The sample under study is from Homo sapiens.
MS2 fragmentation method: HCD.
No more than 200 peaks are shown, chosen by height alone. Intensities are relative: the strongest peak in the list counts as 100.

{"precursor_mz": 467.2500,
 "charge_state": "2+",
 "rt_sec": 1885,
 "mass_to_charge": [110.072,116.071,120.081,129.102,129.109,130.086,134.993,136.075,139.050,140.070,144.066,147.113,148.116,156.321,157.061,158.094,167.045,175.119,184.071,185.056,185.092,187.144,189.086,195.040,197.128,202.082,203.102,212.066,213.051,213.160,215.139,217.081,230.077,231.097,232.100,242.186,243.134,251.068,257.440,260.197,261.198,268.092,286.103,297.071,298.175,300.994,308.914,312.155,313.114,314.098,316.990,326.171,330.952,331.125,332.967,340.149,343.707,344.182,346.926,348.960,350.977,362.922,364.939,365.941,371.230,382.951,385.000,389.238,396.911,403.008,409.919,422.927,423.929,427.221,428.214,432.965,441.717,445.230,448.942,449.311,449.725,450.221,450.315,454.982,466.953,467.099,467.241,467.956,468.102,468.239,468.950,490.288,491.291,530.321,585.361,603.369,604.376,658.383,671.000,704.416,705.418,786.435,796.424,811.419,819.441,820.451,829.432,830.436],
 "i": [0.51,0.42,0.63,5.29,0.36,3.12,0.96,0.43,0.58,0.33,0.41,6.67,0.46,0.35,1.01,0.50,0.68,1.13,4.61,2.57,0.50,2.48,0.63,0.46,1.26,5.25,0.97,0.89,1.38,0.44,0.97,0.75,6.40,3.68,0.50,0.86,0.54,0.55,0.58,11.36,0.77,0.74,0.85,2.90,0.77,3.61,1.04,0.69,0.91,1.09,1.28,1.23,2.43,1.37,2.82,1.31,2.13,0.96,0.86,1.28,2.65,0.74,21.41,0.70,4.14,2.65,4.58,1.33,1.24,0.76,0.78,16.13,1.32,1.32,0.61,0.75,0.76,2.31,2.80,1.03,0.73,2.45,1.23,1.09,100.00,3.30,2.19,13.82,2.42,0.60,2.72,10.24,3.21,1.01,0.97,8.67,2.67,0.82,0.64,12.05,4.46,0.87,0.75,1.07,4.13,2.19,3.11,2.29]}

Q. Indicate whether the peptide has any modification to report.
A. Nope.

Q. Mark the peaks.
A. y1-H2O = 129.102; y1-NH3 = 130.086; y1 = 147.113; y1 isotope = 148.116; a2 = 202.082; b2-H2O = 212.066; b2-NH3 = 213.051; b2 = 230.077; y2-H2O = 242.186; y2 = 260.197; y2 isotope = 261.198; b3-H2O = 313.114; b3-NH3 = 314.098; int. LTE-H2O = 326.171; b3 = 331.125; y6-H2O(2+) = 343.707; int. LTE = 344.182; y3-H2O = 371.230; y3 = 389.238; int. TLTE = 445.230; y4 = 490.288; y4 isotope = 491.291; y5-H2O = 585.361; y5 = 603.369; y5 isotope = 604.376; y6 = 704.416; y6 isotope = 705.418; y7 = 819.441; y7 isotope = 820.451

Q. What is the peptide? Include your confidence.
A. NDTLTEIK
Certainty: 99%